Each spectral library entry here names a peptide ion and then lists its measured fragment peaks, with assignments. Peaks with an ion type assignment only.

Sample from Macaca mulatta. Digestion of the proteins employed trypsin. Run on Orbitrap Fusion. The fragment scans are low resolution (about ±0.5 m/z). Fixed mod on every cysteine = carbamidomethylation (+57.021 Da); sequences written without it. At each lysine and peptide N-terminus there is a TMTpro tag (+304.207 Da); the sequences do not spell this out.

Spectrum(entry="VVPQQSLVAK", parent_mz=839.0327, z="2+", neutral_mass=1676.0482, peakList={404.3: (28.4, "b1"), 451.2: (10.4, "y1"), 503.4: (50.9, "b2"), 522.3: (24.7, "y2"), 621.5: (11.2, "y3"), 1056.6: (11.2, "b7"), 1155.8: (19.4, "b8"), 1174.7: (100.0, "y8"), 1175.7: (28.2, "y8 13C"), 1226.7: (13.4, "b9"), 1273.7: (28.1, "y9")})
Match confidence: very strong

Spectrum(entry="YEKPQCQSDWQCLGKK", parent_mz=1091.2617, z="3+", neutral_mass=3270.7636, peakList={451.3: (19.5, "y1"), 597.3: (28.1, "b2"), 607.4: (23.8, "y5++"), 764.4: (78.7, "y7++"), 873.0: (67.9, "b9++"), 940.6: (32.9, "y3"), 1029.5: (70.6, "b3"), 1030.1: (49.8, "b11++"), 1053.7: (22.4, "y4"), 1122.0: (35.0, "y13++"), 1213.8: (40.6, "y5"), 1338.2: (26.8, "y14++"), 1403.2: (22.6, "y15++"), 1411.3: (30.8, "b15++"), 1527.9: (56.6, "y7"), 1528.8: (19.1, "y7 13C"), 1744.8: (100.0, "b9"), 1745.8: (25.8, "b9 13C")})
Match confidence: very strong

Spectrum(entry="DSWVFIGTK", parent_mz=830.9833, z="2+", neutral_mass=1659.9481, peakList={420.2: (25.5, "b1"), 451.3: (26.8, "y1"), 552.3: (15.2, "y2"), 609.4: (100.0, "y3"), 693.3: (35.1, "b3"), 722.4: (31.0, "y4"), 792.4: (59.2, "b4"), 821.9: (25.0, "p-H2O++"), 869.5: (74.1, "y5"), 870.4: (14.0, "y5 13C"), 939.5: (51.7, "b5"), 940.5: (13.9, "b5 13C"), 968.6: (24.1, "y6"), 1052.6: (76.3, "b6"), 1053.5: (22.7, "b6 13C"), 1210.6: (13.4, "b8"), 1241.7: (44.3, "y8")})
Match confidence: very strong